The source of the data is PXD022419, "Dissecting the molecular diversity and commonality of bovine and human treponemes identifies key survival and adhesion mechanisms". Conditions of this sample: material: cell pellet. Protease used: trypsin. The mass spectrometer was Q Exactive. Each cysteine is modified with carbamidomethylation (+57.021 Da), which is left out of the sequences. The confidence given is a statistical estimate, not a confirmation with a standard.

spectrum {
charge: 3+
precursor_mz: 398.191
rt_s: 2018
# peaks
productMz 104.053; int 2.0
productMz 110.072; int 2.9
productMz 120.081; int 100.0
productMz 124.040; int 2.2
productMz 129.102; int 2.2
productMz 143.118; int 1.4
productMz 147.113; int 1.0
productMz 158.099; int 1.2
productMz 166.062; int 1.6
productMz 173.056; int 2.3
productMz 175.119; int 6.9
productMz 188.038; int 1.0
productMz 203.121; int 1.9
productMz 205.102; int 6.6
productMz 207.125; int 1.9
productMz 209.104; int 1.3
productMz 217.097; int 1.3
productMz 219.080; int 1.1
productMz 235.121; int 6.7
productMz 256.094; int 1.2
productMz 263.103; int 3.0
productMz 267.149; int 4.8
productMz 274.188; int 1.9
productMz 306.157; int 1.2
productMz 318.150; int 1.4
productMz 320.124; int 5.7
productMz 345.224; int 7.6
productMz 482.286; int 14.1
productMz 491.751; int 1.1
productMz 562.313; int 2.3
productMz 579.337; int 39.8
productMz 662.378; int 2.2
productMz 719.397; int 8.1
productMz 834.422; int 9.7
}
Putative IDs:
- FFDGM(+15.99)PHAVR [0.98]
PTMs: oxidation on M5
Theoretical neutral mass: 1191.5495 Da
Bond coverage: 5 of 9
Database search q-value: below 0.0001
Protein: Flagellar filament outer layer protein FlaA (FUT82_03550, A0A0B7GV46)
Precursor neutral mass: 1191.551 Da
Order not shown by the fragments: F1-M5
Annotation: 175.119: y1, 274.188: y2, 345.224: y3, 482.286: y4, 579.337: y5, 562.313: y5-NH3, 662.378: y6-CH4SO, 719.397: y7-CH4SO, 834.422: y8-CH4SO, 267.149: a2, 173.056: int DG, 207.125: int PH-CO, 209.104: int HA, 235.121: int PH, 263.103: int FD, 306.157: int PHA, 320.124: int FDG, 104.053: imm. M, 110.072: imm. H, 120.081: imm. F